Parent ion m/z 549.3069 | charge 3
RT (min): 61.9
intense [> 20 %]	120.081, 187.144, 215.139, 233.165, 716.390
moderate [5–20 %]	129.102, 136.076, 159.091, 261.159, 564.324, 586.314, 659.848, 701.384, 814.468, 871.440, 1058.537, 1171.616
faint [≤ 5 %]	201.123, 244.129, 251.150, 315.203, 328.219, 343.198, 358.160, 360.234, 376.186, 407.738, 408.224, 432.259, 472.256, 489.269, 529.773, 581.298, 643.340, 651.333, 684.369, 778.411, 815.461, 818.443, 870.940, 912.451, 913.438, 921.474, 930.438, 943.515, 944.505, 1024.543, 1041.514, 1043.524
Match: TILFIDEIHRFNK
P(correct): 0.99
Next best: none found
Mods: none
Elemental formula: C77H120N20O20
Calculated monoisotopic mass: 1644.8988 Da
Mass error: +0.1 ppm
Cleavages seen: 10 of 12
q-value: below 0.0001
From protein: ATPase WRNIP1 (Wrnip1, Q91XU0)
Taxon: Mus musculus
Measured neutral mass: 1644.899 Da
Residues whose order the peaks leave open: T1-I2, N12-K13
What each peak is:
- F immonium, 120.081
- y1-H2O+, 129.102
- a2+, 187.144
- b2+, 215.139
- y2-NH3+, 244.129
- int. IH, 251.150
- y2+, 261.159
- b3+, 328.219
- int. IDE, 358.160
- int. FID, 376.186
- y6++, 407.738
- y3+, 408.224
- y7++, 472.256
- int. LFID, 489.269
- y8++, 529.773
- y4+, 564.324
- y9++, 586.314
- y10-NH3++, 651.333
- y10++, 659.848
- y5+, 701.384
- y11++, 716.390
- y6+, 814.468
- y7+, 943.515
- y8-NH3+, 1041.514
- y8+, 1058.537
- y9+, 1171.616

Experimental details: The specimen is from Mus musculus. Sample details: material: nuclear extract; extract: GFP-trap immunoprecipitate. The sample was digested using trypsin. Recorded with HCD fragmentation (instrument: Q Exactive HF-X).